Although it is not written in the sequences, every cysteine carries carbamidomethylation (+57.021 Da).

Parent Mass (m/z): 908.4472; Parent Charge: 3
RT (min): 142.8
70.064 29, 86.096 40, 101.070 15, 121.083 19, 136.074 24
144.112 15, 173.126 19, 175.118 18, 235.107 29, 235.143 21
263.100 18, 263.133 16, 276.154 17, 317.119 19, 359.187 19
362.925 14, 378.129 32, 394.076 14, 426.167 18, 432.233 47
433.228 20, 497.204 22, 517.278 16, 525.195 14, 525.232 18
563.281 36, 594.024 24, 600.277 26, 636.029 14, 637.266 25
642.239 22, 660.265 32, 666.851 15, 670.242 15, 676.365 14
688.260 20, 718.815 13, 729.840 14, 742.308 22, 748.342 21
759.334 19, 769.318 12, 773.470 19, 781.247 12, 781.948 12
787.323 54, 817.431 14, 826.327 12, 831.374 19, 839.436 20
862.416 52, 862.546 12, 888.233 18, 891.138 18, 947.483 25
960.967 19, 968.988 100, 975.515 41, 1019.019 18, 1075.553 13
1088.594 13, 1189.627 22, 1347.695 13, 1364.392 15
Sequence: FDDFYVPYK[+43.0058]QGMTILDALMWAR
Posterior probability: 0.90
PTMs: carbamylation on K9
Calculated monoisotopic mass: 2722.2924 Da
Share of listed intensity explained: 55%
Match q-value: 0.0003
From protein: Succinate dehydrogenase (sdhB, I3R8D6)
Position in protein: 74-95
Protein's organism: Haloferax mediterranei
Observed mass: 2722.320 Da
Order taken from the database: F1-D2, P7-M12, D16-A17, W20-A21
Fragment annotation:
968.99: y16++
787.32: b6
862.42: y7
432.23: y3
975.52: y8
86.10: imm(L/I)
563.28: y4
378.13: b3
660.27: a5
70.06: imm(P)
235.11: a2
136.07: imm(Y)
1189.63: y10
497.20: a4
748.34: internal PYK[+43.0058]QGM
688.26: b5
759.33: b12-NH3++
263.10: b2
175.12: y1
426.17: internal DFY
525.23: internal DFYV
670.24: b5-H2O
101.07: imm(Q)
525.20: b4
676.37: y5
1088.59: y9
769.32: b6-H2O

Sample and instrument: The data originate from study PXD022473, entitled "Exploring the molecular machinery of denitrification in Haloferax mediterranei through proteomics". The sample was sourced from Haloferax mediterranei ATCC 33500. Sample details: strain: R-4 (ATCC 33500); material: membrane fraction (detergent micelles); genotype: wild type; treatment: anaerobic with 50 mM nitrate (denitrifying); time: 6 days anaerobic incubation; medium: 20% salt water with 0.5% yeast extract; extract: Triton X-100 solubilised membrane proteins; method: reversed-phase peptide LC, positive ESI QTOF, Auto MS/MS. Peptides were produced with trypsin as the protease. The fragments were produced by CID.